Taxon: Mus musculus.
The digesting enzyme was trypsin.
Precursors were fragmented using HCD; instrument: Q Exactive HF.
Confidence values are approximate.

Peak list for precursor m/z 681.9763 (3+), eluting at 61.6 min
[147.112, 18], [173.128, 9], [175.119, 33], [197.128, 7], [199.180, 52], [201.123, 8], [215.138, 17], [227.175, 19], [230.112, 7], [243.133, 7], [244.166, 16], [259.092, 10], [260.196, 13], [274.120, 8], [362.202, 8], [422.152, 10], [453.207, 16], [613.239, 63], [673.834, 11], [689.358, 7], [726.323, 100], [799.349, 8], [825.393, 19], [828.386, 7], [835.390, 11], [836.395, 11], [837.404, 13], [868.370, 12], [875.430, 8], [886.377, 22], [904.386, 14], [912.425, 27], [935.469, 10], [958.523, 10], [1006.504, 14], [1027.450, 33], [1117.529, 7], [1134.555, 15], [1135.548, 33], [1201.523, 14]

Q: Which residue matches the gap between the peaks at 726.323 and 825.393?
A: Gap of 99.070 observed, consistent with residue mass 99.068 for valine (V).

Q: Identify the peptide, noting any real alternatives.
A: ELKDSEDSLDSVLC(+57.02)YDR
Posterior probability: 0.99

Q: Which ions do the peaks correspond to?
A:
ion	m/z
y1	175.119
y3	453.207
y4	613.239
y5	726.323
y6	825.393
y7	912.425
y8	1027.450
b2	243.133
b8	904.386
b7-H2O	799.349
b8-H2O	886.377
b11-H2O	1201.523
a2	215.138
SL-CO internal	173.128
SL internal	201.123
LC(+57.02) internal	274.120

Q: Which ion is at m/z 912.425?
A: m/z 912.425 corresponds to y7, i.e. the last 7 residues (SVLCYDR), charge 1+.

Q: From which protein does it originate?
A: Kelch-like protein 40 (Klhl40, Q9D783), residues 421 to 437.

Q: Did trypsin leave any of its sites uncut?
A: missed=1; after K3.

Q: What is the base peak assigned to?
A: m/z 726.323 corresponds to y5, i.e. the last 5 residues (LCYDR), charge 1+.